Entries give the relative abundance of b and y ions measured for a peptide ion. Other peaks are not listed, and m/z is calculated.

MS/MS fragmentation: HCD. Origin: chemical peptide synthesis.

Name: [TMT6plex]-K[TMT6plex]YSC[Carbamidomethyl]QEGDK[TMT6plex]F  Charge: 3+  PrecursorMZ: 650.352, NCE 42
166.086,15% y1
294.218,26% b1(2+)
375.749,15% b2(2+)
419.265,19% b3(2+)
499.281,20% b4(2+)
523.344,100% y2
563.310,25% b5(2+)
587.428,31% b1
627.831,15% b6(2+)
638.371,8% y3
656.342,6% b7(2+)
695.393,45% y4
713.855,32% b8(2+)
750.491,9% b2
824.435,28% y5
837.523,8% b3
952.494,5% y6
1112.524,7% y7
1199.556,11% y8
1362.620,7% y9
1426.704,8% b8

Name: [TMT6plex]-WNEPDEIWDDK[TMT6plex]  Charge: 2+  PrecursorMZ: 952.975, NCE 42
376.276,100% y1
416.250,56% b1
491.303,47% y2
530.292,54% b2
606.330,16% y3
659.335,36% b3
756.388,2% b4
792.409,17% y4
871.415,25% b5
905.493,5% y5
1000.457,15% b6
1034.536,4% y6
1113.541,3% b7
1246.615,4% y8

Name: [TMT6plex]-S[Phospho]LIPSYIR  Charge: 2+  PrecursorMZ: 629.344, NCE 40
175.119,100% y1
288.203,9% y2
318.179,2% y5(2+)
397.169,26% b1
451.266,6% y3
510.253,4% b2
538.298,5% y4
623.337,42% b3
635.351,85% y5
748.435,16% y6
807.422,3% b5
861.519,18% y7

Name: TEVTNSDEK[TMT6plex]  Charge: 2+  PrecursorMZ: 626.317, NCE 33
231.098,100% b2
330.166,21% b3
376.276,22% y1
411.214,3% y5(2+)
431.214,8% b4
461.738,1% y6(2+)
505.318,25% y2
545.257,1% b5
620.345,22% y3
707.377,31% y4
821.420,20% y5
922.468,21% y6
1021.536,2% y7

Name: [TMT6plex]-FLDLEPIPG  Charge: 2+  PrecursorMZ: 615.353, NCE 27
173.092,100% y2
383.229,2% y4
605.350,5% b3
718.434,6% b4
847.476,39% b5
944.529,6% b6
1057.613,57% b7

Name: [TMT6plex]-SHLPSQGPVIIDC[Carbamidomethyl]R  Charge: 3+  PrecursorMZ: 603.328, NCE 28
175.119,3% y1
227.634,2% b2(2+)
284.176,11% b3(2+)
317.202,2% b1
332.703,6% b4(2+)
335.150,50% y2
376.219,13% b5(2+)
436.737,24% y7(2+)
440.248,21% b6(2+)
450.177,11% y3
454.261,43% b2
465.247,4% y8(2+)
468.759,40% b7(2+)
517.285,7% b8(2+)
529.277,4% y9(2+)
563.261,32% y4
566.819,29% b9(2+)
567.345,100% b3
572.793,1% y10(2+)
621.319,41% y11(2+)
623.361,11% b10(2+)
664.398,1% b4
676.345,32% y5
677.861,4% y12(2+)
679.903,2% b11(2+)
737.417,9% b12(2+)
751.430,8% b5
775.413,8% y6
872.466,24% y7
879.489,8% b6
929.487,30% y8
936.510,10% b7
1057.546,4% y9
1144.578,5% y10
1241.631,2% y11

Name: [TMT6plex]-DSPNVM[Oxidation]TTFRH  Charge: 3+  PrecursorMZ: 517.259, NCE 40
156.077,31% y1
280.651,2% y4(2+)
312.178,4% y2
331.174,1% y5(2+)
345.197,24% b1
432.229,94% b2
459.246,14% y3
529.282,3% b3
560.294,19% y4
643.325,100% b4
661.342,31% y5
742.393,15% b5
808.377,7% y6
889.429,1% b6
907.445,1% y7

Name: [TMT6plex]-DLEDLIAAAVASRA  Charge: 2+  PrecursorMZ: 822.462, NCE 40
246.156,4% y2
333.188,8% y3
345.197,71% b1
404.225,8% y4
458.281,17% b2
503.294,7% y5
574.331,9% y6
587.324,20% b3
645.368,16% y7
702.351,100% b4
716.405,19% y8
777.938,7% b13(2+)
815.435,77% b5
829.489,14% y9
928.519,26% b6
942.573,48% y10
999.556,20% b7
1057.600,15% y11
1070.593,14% b8
1141.630,12% b9
1186.643,11% y12
1240.699,1% b10
1299.727,22% y13
1398.768,2% b12

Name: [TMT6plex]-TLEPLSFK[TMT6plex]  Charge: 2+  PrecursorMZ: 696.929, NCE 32
331.218,39% b1
376.276,26% y1
410.760,2% y5(2+)
444.302,31% b2
523.344,16% y2
573.345,100% b3
610.376,23% y3
670.397,5% b4
723.460,6% y4
783.481,10% b5
820.513,83% y5
870.513,6% b6
949.556,13% y6
1017.582,4% b7
1062.640,11% y7

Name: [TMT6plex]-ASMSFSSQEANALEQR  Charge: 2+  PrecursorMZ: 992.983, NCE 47
175.119,84% y1
301.207,96% b1
303.178,66% y2
388.239,100% b2
432.220,6% y3
519.280,45% b3
545.304,6% y4
606.312,60% b4
616.341,6% y5
730.384,3% y6
753.380,23% b5
801.421,6% y7
840.412,17% b6
927.444,7% b7
1055.503,4% b8